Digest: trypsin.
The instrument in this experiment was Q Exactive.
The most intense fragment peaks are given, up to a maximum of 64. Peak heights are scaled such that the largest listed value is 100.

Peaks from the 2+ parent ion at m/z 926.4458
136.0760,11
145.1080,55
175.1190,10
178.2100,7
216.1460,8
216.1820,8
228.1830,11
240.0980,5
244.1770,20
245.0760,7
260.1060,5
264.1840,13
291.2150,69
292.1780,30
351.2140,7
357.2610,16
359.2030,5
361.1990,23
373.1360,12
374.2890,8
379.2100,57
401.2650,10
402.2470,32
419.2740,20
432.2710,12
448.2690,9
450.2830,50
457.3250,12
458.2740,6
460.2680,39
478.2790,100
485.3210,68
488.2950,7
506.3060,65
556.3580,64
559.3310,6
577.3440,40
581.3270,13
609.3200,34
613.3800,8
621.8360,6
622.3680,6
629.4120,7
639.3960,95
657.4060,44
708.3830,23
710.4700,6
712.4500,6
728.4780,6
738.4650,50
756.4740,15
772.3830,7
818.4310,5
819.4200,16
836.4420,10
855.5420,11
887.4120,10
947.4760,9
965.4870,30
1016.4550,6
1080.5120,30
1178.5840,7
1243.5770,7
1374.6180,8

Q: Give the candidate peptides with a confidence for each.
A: [iTRAQ4plex]-FSVMYN[Deamidated]EQMASQK[iTRAQ4plex] [0.99]

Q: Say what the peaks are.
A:
b3 478.2790
y1 291.2150
y3 506.3060
b2 379.2100
cleaved tag 145.1080
a3 450.2830
y4 577.3440
b3-H2O 460.2680
b4 609.3200
y2-NH3 402.2470
b1 292.1780
y7 965.4870
y8 1080.5120
b2-H2O 361.1990
y5 708.3830
y2 419.2740
y6-NH3 819.4200
a1 264.1840
a4 581.3270
N[Deamidated]EQ internal 373.1360
Imm-Y 136.0760
y6 836.4420
y2-H2O 401.2650
b6 887.4120
y7-H2O 947.4760
y10 1374.6180
b5 772.3830
y9 1243.5770
N[Deamidated]E internal 245.0760
a2 351.2140
y3-H2O 488.2950
y4-H2O 559.3310
b7 1016.4550
QM internal 260.1060
y6-H2O 818.4310